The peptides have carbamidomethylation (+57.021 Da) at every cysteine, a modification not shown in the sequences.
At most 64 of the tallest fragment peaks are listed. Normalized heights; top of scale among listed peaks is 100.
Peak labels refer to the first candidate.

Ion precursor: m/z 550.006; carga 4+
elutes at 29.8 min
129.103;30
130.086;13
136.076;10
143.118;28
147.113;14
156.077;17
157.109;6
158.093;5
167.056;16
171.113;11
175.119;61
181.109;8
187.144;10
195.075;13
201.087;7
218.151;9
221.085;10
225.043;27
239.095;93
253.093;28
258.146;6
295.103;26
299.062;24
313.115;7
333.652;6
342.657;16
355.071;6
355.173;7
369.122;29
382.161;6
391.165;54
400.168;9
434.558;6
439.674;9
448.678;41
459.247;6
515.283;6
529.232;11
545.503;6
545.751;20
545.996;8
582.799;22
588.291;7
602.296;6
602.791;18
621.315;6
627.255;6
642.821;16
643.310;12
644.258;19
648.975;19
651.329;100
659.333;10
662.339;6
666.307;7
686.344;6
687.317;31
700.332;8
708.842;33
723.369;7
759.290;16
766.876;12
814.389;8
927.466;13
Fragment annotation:
175.12 y1
459.25 y3
588.29 y4
582.80 y9++
651.33 y10++
434.56 y10+++
708.84 y11++
648.98 y15+++
687.32 y16+++
253.09 b2
333.65 b5++
391.17 b6++
448.68 b7++
627.26 b10++
157.11 y1-H2O
158.09 y1-NH3
814.39 y6-NH3
642.82 y10-NH3++
700.33 y11-NH3++
382.16 b6-H2O++
439.67 b7-H2O++
545.50 p-H2O++++
545.75 p-NH3++++
136.08 imm Y
Top candidate: HN[Deamidated]ERQDDHGYISREFHR (fairly confident, 95%)
PTMs: deamidation on N2
Molecular formula: C92H133N33O31
Monoisotopic mass: 2195.9845 Da
Share of listed intensity explained: 46%
Backbone bonds with an ion: 10 of 16

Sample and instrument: This one is from Homo sapiens. The sample: material: lens fiber cells; extract: urea-insoluble fraction; lens region: outer nucleus. Enzyme used for proteolysis: trypsin. Mass spectrometer: Q Exactive. Fragmentation method: HCD.